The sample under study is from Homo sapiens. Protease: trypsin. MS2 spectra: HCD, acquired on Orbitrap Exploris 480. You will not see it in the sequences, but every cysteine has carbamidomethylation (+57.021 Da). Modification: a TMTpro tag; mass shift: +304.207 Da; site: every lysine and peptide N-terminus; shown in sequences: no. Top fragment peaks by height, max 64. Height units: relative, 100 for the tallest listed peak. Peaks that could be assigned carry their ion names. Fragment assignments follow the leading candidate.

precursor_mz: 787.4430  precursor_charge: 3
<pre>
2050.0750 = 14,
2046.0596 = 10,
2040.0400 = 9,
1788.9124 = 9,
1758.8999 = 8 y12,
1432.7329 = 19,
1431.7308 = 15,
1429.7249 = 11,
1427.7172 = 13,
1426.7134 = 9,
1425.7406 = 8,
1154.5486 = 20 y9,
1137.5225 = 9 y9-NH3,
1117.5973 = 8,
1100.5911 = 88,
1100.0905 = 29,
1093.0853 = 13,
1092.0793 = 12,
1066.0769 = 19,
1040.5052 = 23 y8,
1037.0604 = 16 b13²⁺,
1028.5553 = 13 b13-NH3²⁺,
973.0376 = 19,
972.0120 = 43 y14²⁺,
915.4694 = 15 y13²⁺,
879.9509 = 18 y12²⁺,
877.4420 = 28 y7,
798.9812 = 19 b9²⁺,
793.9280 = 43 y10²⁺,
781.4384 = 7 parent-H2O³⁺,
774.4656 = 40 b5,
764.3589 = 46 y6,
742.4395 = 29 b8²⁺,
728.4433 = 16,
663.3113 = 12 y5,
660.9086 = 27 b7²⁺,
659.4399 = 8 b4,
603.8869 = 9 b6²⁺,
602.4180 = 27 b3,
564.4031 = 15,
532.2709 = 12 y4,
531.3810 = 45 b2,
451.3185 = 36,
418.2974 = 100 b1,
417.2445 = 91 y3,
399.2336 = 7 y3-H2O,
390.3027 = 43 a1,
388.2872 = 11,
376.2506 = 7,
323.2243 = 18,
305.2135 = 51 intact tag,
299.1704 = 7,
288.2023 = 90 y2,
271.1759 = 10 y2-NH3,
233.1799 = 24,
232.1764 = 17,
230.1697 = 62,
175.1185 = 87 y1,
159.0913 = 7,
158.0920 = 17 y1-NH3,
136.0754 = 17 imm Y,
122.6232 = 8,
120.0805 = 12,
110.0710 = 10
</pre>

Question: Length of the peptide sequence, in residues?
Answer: Length: 15 residues.

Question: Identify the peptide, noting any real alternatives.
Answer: ILAGDKNYITMDELR
Assignment confidence: 99%

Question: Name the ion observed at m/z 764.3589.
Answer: At m/z 764.3589: y6, corresponding to the last 6 residues (TMDELR), charge 1+.